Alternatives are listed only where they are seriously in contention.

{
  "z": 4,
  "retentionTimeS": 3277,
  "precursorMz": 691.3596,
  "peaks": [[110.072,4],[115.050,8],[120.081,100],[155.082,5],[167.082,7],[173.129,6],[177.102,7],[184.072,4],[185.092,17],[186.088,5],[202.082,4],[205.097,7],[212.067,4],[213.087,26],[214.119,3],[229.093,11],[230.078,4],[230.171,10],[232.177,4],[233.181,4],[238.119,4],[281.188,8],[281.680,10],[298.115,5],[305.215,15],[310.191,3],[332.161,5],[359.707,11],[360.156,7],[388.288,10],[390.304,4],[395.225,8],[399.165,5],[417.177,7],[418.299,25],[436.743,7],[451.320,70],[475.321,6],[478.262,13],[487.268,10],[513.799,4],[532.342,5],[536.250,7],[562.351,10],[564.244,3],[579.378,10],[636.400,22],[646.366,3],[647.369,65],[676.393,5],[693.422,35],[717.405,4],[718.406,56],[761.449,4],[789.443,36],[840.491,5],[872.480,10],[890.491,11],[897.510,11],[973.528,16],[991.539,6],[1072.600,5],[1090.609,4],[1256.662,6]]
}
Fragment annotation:
m/z 451.320: y1 +K(+304.21)
m/z 579.378: y2 +Q
m/z 636.400: y3 +G
m/z 693.422: y4 +G
m/z 840.491: y5 +F
m/z 897.510: y6 +G
m/z 1256.662: y9 +PDF
m/z 418.299: b1 +(+304.21)-I
m/z 475.321: b2 +G
m/z 532.342: b3 +G
m/z 647.369: b4 +D
m/z 718.406: b5 +A
m/z 789.443: b6 +A
m/z 890.491: b7 +T
m/z 991.539: b8 +T
m/z 1090.609: b9 +V
m/z 562.351: y2-NH3
m/z 281.680: y2-NH3(2+)
m/z 310.191: y3-NH3(2+)
m/z 676.393: y4-NH3
m/z 872.480: b7-H2O
m/z 973.528: b8-H2O
m/z 1072.600: b9-H2O
m/z 390.304: a1
m/z 761.449: a6
m/z 115.050: internal GG
m/z 177.102: internal FG-CO
m/z 184.072: internal NS-H2O
m/z 185.092: internal PD-CO
m/z 186.088: internal GQ
m/z 202.082: internal NS
m/z 205.097: internal FG
m/z 213.087: internal PD
m/z 214.119: internal VN
m/z 229.093: internal NN
m/z 230.078: internal GGD
m/z 360.156: internal PDF
m/z 417.177: internal PDFG
m/z 564.244: internal PDFGF
m/z 120.081: imm F
m/z 305.215: cleaved tag
Call: (+304.21)-IGGDAATTVNNSTPDFGFGGQK(+304.21)
Confidence: 99%
Could also be: none
Molecular formula: C108[13C]14H190N28[15N]4O40; Theoretical neutral mass: 2761.4168 Da; Share of listed intensity explained: 82%; Bonds covered: 16 of 21; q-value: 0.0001; Source protein: Far upstream element-binding protein 2 (KHSRP, Q92945); Residues: 88-109; Precursor neutral mass: 2761.409 Da; Order taken from the database: N10-T13, P14-F16

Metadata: The sample material stems from Homo sapiens. Sample details: strain: LNCaP; material: nuclear lysate. Proteolytic enzyme: trypsin. Setup: Orbitrap Exploris 480, HCD.